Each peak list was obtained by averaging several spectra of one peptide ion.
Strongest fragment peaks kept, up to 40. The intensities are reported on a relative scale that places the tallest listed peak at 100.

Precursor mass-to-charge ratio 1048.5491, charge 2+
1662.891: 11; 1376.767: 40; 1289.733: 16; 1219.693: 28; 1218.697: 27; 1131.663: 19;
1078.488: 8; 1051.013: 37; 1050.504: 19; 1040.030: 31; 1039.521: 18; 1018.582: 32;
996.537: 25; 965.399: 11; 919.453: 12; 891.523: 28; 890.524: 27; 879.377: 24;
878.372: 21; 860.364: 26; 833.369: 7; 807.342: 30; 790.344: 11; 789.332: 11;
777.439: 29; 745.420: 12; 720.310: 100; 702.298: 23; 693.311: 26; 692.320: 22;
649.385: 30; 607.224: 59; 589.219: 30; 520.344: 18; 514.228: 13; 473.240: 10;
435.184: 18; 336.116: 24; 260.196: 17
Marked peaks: {"260.196": "y2", "520.344": "y4", "649.385": "y5", "777.439": "y6", "890.524": "y7", "1018.582": "y8", "1131.663": "y9", "1218.697": "y10", "1289.733": "y11", "1376.767": "y12", "745.420": "y13++", "336.116": "b3", "435.184": "b4", "607.224": "b6", "720.310": "b7", "807.342": "b8", "878.372": "b9", "965.399": "b10", "1078.488": "b11", "589.219": "b6-H2O", "702.298": "b7-H2O", "789.332": "b8-H2O", "860.364": "b9-H2O", "692.320": "a7", "1050.504": "a11", "1039.521": "p-H2O++", "1040.030": "p-NH3++", "790.344": "b8-H2O isotope", "891.523": "y7 isotope", "1219.693": "y10 isotope"}
Peptide: GYDVGDISASLQLQEFLIK
Est. probability: 99%
Could also be: -
Molecular formula: C95H150N22O31 | Intensity explained: 83% | Order not fixed by the main ion series: G1-D3, G5-D6, F16-L17, I18-K19

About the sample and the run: Sample source (organism): Zea mays. Precursor fragmentation: CID.